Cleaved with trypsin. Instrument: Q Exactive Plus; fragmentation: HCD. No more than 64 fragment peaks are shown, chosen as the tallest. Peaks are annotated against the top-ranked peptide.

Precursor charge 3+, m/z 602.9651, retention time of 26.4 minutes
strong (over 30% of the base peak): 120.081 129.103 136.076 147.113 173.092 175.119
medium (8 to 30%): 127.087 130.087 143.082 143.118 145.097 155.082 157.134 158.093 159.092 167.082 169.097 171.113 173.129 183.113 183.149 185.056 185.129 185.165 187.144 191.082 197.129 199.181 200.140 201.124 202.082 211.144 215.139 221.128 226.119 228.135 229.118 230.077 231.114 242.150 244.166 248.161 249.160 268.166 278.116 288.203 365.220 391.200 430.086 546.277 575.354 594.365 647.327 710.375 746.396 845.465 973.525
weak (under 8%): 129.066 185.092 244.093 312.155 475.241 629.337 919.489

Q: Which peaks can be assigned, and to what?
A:
120.081  imm. F
175.119  y1
136.076  imm. Y
230.077  b2
746.396  y6
647.327  y5
845.465  y7
973.525  y8
158.093  y1-NH3
202.082  a2
546.277  y4
475.241  y3

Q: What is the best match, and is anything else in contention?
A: DNFQDTLQVVTAHYR
Estimated probability: 99%

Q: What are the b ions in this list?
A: b2.